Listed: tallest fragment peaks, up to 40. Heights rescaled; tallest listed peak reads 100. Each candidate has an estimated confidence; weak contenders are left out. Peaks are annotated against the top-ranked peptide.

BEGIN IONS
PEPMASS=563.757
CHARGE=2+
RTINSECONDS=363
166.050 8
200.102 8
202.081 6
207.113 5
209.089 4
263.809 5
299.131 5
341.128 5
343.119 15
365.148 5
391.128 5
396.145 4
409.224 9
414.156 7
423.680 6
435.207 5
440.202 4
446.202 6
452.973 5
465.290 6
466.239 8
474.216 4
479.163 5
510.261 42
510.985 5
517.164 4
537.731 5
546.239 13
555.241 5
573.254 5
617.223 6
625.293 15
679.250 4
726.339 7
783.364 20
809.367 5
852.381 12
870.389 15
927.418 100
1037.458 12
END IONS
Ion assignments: 409.224 y3; 510.261 y4; 625.293 y5; 726.339 y6; 783.364 y7; 870.389 y8; 927.418 y9; 200.102 b2; 852.381 y8-H2O; 1037.458 y10-H2O; 555.241 p-NH3^2; 202.081 internal-GSG
Call: AQGSGTDTSFR - firm
Mods: none | Molecular formula: C45H71N15O19 | Intensity explained: 61% | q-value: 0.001 | Source protein: ABC-type transport system periplasmicsubstrate-binding protein (Probable substrate phosphate) (yqgG, Q9HML5) | Neutral mass: 1125.499 Da | Stretches of unproven order: A1-Q2, S9-R11

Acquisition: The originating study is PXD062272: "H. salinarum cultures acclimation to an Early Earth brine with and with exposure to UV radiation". The sample was taken from Halobacterium salinarum NRC-1. The study tests whether acclimation of Halobacterium salinarum to Early Earth and Mars analogue brines changes cell envelope composition and affects how well envelope proteins survive UV irradiation in brine. Cell envelope extracts from control and brine-acclimated cultures were incubated in a chaotropic brine (E2), with or without UV exposure, and their proteins were profiled by LC-MS/MS. Cell envelopes isolated by ultracentrifugation and sucrose gradient; proteins isolated by methanol/chloroform/water extraction, then reduced, alkylated, trypsin-digested and C18-desalted; reversed-phase UHPLC on ESI-Q-TOF (maXis II), positive mode, data-dependent MS/MS. Sample conditions: strain: NRC-1; material: cell envelope extract; extract: cell envelope proteins, tryptic digest. The peptides come from proteins digested with trypsin. Mass spectrometer used: maXis.